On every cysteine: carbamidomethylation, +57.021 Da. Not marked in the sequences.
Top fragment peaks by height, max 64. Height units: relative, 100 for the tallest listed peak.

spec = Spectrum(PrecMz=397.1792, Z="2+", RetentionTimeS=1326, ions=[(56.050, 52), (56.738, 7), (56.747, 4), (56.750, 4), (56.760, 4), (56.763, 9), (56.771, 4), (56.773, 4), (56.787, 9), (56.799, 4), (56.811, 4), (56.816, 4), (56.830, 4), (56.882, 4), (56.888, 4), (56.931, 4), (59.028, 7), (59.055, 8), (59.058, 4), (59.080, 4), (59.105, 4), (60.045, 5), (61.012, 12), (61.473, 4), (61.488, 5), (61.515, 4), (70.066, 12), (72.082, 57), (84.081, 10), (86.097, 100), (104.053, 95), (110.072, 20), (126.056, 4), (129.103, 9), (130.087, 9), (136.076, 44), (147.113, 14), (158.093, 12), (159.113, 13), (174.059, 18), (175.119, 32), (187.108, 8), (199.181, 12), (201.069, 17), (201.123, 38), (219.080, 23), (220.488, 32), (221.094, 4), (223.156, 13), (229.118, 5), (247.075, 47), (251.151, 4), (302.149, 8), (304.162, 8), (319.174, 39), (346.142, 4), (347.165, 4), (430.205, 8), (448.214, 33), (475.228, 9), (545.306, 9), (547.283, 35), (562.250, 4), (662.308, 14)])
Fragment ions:
- imm. S, 60.045
- imm. V, 72.082
- imm. M, 104.053
- y1-NH3, 158.093
- y1, 175.119
- VE-CO internal, 201.123
- a2, 219.080
- VE internal, 229.118
- b2, 247.075
- y3-NH3, 302.149
- y3, 319.174
- b3, 346.142
- y4-H2O, 430.205
- y4, 448.214
- y5, 547.283
- y6, 662.308
First choice: MDVESGR (99%)
Mods: none; Chemical formula: C30H52N10O13S; Calculated monoisotopic mass: 792.3436 Da; Precursor mass error: +0.3 ppm; Matched intensity: 45%; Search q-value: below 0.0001; Protein: Bent, isoform F (bt, D1YSG0); Residues: 4225-4231; Precursor neutral mass: 792.344 Da; Order not shown by the fragments: S5-G6

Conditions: The sample under study is from Drosophila melanogaster. Sample conditions: material: flight muscle. Proteins were subjected to digestion with trypsin. Mass spectrometer Q Exactive HF, fragmentation HCD.